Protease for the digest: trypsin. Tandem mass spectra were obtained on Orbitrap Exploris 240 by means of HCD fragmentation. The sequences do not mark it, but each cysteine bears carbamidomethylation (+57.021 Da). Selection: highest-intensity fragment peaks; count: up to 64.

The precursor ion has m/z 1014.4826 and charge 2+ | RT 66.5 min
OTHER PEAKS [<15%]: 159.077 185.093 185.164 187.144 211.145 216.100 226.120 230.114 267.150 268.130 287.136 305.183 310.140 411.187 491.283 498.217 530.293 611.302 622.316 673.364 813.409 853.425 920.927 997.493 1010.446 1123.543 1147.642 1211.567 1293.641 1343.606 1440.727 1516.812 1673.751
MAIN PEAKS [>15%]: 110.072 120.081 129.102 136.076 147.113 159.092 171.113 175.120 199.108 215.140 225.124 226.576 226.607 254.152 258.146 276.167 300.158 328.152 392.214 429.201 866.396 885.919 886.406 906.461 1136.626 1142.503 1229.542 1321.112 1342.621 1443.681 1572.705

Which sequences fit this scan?
VASPTETISEFDEMVSGTK (0.99)

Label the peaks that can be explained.
1229.542: y11+; 129.102: y1-H2O+; 120.081: imm F; 1342.621: y12+; 885.919: y16++; 392.214: y4+; 171.113: b2+; 1443.681: y13+; 429.201: internal PTET; 328.152: internal PTE; 1142.503: y10+; 1572.705: y14+; 258.146: b3+; 866.396: y8+; 147.113: y1+; 310.140: internal PTE-H2O; 1673.751: y15+; 622.316: y6+; 305.183: y3+; 997.493: b10-H2O+; 920.927: y17-NH3++; 491.283: y5+

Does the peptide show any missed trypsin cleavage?
There are none.

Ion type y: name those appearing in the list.
y1, y3, y4, y5, y6, y8, y10, y11, y12, y13, y14, y15 and y16.

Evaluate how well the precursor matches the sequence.
The theoretical value, m/z 1014.4775, yields a relative error of +5.0 ppm.

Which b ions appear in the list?
b2 and b3.